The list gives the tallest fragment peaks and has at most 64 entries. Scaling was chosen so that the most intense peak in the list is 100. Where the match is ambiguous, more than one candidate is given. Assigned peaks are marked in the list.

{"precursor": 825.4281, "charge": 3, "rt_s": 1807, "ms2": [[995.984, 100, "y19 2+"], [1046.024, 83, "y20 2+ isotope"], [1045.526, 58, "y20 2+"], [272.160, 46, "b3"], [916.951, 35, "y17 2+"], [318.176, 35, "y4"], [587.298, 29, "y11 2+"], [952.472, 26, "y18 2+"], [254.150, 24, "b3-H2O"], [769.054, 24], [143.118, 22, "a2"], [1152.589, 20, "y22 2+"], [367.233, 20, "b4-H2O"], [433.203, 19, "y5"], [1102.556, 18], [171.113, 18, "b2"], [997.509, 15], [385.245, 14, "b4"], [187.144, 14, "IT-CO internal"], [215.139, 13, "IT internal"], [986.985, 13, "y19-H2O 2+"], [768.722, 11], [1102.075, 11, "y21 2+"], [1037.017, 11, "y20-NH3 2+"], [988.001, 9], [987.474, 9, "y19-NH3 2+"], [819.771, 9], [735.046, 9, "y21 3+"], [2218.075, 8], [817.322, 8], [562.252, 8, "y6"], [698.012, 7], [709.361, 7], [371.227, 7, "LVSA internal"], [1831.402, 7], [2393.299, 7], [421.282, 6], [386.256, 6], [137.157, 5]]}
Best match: GITLVSASTLDKDLRDQVEN[Deamidated]GGGK - probable
PTMs: deamidation on N20 | Formula: C103H176N30O40 | Theoretical neutral mass: 2473.2660 Da | Bonds covered: 10 of 23 | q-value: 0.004 | Precursor neutral mass: 2473.262 Da

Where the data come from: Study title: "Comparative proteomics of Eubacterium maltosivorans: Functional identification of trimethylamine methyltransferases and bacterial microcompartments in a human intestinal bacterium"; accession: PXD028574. Source organism: Eubacterium maltosivorans. The digestion used trypsin. Instrument used: Orbitrap Exploris 480. Fragmentation used: HCD.